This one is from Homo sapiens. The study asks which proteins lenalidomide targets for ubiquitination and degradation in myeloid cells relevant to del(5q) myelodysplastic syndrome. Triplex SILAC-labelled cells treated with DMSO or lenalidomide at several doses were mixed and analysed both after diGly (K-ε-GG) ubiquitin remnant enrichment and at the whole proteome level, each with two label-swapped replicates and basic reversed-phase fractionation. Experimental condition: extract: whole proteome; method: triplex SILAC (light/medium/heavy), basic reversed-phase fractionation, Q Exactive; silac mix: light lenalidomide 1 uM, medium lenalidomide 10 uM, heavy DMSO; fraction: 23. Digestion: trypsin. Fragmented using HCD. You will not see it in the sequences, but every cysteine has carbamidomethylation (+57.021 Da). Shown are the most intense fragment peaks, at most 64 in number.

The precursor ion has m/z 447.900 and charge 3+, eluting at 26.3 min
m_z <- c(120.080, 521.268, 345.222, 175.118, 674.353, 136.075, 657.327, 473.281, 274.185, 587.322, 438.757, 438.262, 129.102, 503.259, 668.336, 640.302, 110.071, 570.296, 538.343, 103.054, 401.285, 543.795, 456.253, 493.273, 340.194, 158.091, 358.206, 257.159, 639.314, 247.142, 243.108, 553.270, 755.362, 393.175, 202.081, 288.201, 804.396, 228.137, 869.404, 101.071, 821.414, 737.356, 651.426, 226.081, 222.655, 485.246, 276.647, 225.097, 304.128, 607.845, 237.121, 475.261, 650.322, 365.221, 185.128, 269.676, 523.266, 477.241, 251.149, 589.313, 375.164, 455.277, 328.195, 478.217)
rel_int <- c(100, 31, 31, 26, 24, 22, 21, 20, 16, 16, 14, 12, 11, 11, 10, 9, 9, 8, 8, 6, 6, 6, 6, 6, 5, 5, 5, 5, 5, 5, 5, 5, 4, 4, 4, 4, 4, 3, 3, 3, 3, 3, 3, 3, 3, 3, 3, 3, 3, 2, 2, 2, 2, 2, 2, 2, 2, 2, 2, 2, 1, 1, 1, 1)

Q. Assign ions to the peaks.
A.
- y1, 175.12
- y2, 274.19
- y3, 345.22
- y4, 473.28
- y5, 587.32
- y6, 674.35
- y7, 821.41
- b3, 257.16
- b4, 358.21
- b5, 521.27
- b6, 668.34
- b7, 755.36
- b8, 869.40
- y1-NH3, 158.09
- y3-NH3, 328.20
- y4-NH3, 456.25
- y5-NH3, 570.30
- y6-NH3, 657.33
- y7-NH3, 804.40
- b3-H2O²⁺, 120.08
- b4-H2O, 340.19
- b5-H2O, 503.26
- b6-H2O, 650.32
- b7-H2O, 737.36
- a5, 493.27
- int. SN, 202.08
- int. NQ, 243.11
- int. AGTY, 393.18
- imm Q, 101.07
- imm Y, 136.08

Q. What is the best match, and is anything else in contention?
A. KAGTYFSNQAVR
How sure: 0.99

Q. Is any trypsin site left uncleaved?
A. After K1; 1 in total.